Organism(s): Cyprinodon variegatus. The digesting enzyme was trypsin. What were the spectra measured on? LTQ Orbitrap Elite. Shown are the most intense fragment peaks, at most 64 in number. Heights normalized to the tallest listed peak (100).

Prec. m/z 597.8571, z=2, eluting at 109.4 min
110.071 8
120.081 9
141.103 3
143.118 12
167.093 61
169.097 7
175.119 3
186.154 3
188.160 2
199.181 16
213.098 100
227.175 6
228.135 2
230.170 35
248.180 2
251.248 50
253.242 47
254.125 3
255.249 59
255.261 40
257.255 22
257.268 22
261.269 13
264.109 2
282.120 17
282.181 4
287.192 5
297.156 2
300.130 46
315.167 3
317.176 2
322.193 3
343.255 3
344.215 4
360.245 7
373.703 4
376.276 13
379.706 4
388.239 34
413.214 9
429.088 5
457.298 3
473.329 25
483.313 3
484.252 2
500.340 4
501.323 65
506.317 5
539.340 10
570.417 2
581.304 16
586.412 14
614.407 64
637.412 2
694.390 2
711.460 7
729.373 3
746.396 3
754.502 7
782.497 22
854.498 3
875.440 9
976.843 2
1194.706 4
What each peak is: 213.10 is y1 +H(+57.02), 300.13 is y2 +S, 413.21 is y3 +L, 484.25 is y4 +A, 581.30 is y5 +P, 694.39 is y6 +L, 287.19 is b1 +(+229.16)-G, 388.24 is b2 +T, 501.32 is b3 +I, 614.41 is b4 +L, 711.46 is b5 +P, 782.50 is b6 +A, 282.12 is y2-H2O, 483.31 is b3-H2O, 360.25 is a2, 473.33 is a3, 586.41 is a4, 754.50 is a6, 1194.71 is precursor, 141.10 is internal PA-CO, 169.10 is internal PA, 199.18 is internal IL-CO, 227.18 is internal IL, 282.18 is internal LPA, 110.07 is imm H, 230.17 is intact tag
Call: (+229.16)-GTILPALSH(+57.02) (90%)
PTMs: a TMT 6/10/11-plex tag on the N-terminus and carbamidomethylation on H9
Backbone bonds with an ion: 8 of 8
Observed mass: 1193.700 Da
Stretches of unproven order: none